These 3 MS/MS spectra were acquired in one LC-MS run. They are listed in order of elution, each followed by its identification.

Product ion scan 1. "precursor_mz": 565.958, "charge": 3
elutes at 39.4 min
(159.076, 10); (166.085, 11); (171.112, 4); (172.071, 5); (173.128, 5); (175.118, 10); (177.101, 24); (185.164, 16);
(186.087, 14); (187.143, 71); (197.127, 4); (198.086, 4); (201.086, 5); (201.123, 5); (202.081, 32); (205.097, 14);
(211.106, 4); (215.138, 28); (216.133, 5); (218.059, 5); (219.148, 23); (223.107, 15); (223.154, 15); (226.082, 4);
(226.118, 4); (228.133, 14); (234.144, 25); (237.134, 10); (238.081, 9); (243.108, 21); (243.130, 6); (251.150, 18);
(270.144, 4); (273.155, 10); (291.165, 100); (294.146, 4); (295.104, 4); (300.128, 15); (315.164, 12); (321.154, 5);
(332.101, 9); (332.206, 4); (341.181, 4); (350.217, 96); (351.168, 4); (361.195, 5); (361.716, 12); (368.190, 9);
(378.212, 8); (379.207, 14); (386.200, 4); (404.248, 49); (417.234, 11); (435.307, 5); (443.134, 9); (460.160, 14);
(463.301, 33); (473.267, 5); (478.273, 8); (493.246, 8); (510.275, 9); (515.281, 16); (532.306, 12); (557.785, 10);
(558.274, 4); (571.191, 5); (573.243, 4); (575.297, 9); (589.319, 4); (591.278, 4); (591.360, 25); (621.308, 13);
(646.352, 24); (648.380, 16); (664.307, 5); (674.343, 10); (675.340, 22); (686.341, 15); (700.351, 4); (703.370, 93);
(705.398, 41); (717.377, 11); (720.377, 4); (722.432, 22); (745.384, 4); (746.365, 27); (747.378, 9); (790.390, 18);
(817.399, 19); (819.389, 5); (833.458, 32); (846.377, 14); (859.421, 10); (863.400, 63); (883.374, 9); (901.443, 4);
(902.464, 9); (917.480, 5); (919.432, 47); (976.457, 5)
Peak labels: y3 291.165, int LHV 350.217, y7 703.370, y8 863.400, y4 404.248, b7 705.398, b4 463.301, b8 833.458, b5 591.360, y2 234.144, y6 646.352, int QGG 243.108, y5-NH3 515.281, b6 648.380, y7-NH3 686.341, int GNQ 300.128, int QC(cam)GN 460.160, y8-NH3 846.377, y5 532.306, y6-NH3 2+ 315.164, b8 2+ 417.234, y3-H2O 273.155, int C(cam)GN 332.101, int LHVQ 478.273, a4 435.307, b9-NH3 976.457, y2-H2O 216.133, int QIGS 386.200
Proposed sequence: ILHVQGGQC(cam)GNQIGSK
Confidence: 0.99
Next best: none
Chemical formula: C70H118N24O23S
Monoisotopic mass: 1694.8522 Da
Bond coverage: 11 of 15
Termini: one end was not made by the enzyme
Order taken from the database: I1-V4, S15-K16

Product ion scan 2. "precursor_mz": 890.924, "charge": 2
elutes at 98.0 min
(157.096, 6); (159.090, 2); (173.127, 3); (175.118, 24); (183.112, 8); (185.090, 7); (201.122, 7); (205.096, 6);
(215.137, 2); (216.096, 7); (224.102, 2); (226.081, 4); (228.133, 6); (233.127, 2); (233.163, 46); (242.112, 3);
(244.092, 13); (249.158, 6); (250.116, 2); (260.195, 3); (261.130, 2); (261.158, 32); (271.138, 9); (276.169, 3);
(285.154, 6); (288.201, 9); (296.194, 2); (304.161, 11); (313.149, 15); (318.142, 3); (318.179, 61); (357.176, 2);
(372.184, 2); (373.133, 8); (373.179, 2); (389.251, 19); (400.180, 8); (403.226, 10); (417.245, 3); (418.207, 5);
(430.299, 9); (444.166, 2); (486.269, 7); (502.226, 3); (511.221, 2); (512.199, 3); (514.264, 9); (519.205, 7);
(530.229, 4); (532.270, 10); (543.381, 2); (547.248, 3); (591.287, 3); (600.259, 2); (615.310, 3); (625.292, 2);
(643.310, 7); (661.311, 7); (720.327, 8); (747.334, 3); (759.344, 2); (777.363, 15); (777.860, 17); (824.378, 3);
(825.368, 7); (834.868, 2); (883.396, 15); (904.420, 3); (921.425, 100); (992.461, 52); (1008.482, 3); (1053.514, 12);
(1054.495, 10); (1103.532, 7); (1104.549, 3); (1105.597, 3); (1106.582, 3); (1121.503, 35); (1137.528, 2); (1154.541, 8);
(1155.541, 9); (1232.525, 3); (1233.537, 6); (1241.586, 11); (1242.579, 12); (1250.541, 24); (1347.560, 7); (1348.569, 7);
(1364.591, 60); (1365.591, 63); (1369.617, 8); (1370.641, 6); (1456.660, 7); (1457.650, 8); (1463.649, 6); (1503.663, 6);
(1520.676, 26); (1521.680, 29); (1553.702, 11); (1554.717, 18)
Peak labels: b15 isotope 1365.591, b15 1364.591, y1 175.118, y15 isotope 1554.717, y15 2+ isotope 777.860, y7 883.396, y15 2+ 777.363, y9 1053.514, y11 isotope 1242.579, y11 1241.586, y15 1553.702, y10 isotope 1155.541, y2 288.201, y10 1154.541, y6 720.327, y13 1369.617, y14 1456.660, b3 228.133, y5 591.287, y3 417.245, y10-NH3 1137.528
Proposed sequence: GAVPSGASTGIYEACELR
Confidence: 0.99
Next best: none
Chemical formula: C75H121N21O27S
Monoisotopic mass: 1779.8461 Da
Bond coverage: 12 of 17
Order taken from the database: G1-V3, G6-A7, G10-I11, A14-C15

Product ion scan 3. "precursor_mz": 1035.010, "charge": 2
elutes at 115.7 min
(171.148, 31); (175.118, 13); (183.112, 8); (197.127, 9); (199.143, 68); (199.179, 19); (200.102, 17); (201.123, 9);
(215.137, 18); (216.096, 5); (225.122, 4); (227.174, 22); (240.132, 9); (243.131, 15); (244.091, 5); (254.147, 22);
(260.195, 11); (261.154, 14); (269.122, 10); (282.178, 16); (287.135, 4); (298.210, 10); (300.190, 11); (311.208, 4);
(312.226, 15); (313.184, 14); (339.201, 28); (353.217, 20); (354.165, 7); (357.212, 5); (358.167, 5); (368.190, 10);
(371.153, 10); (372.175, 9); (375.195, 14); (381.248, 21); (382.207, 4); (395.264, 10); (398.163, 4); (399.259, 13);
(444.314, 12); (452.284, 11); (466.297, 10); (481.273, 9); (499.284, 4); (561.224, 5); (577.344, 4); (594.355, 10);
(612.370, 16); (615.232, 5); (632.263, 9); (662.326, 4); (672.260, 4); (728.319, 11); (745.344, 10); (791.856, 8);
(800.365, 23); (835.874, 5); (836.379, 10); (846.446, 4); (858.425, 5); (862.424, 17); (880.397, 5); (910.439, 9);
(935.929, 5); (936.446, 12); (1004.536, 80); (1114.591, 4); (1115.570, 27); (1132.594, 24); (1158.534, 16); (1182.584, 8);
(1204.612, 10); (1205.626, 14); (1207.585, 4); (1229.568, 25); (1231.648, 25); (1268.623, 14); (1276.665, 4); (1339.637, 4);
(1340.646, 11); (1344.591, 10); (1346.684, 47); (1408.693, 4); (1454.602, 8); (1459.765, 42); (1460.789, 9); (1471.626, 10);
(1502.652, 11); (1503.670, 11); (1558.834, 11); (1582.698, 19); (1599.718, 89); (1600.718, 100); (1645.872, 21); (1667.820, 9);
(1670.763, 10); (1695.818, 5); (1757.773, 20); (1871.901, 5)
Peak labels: y15 isotope 1600.718, y15 1599.718, b2 199.143, a2 171.148, y15 2+ 800.365, b4-H2O 381.248, y17 1757.773, y15-NH3 1582.698, b9 862.424, int VIS-H2O 282.178, b3 312.226, y3 375.195, y2 261.154, b4 399.259, b5-H2O 452.284, y14 1502.652, int VIS 300.190, y12 1344.591, y16 1670.763, y15-NH3 2+ 791.856, y3-NH3 358.167, y18 2+ 935.929, y16 2+ 835.874, int PSAD(na)AP 561.224, y11 1207.585, y6 662.326
Proposed sequence: VVISAPSADAPMFVMGVNNK + a sodium ion in place of a proton (+21.982 Da) (site open)
Confidence: 0.90
Next best: none

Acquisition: Protease: trypsin. Mass spectrometer used: Q Exactive.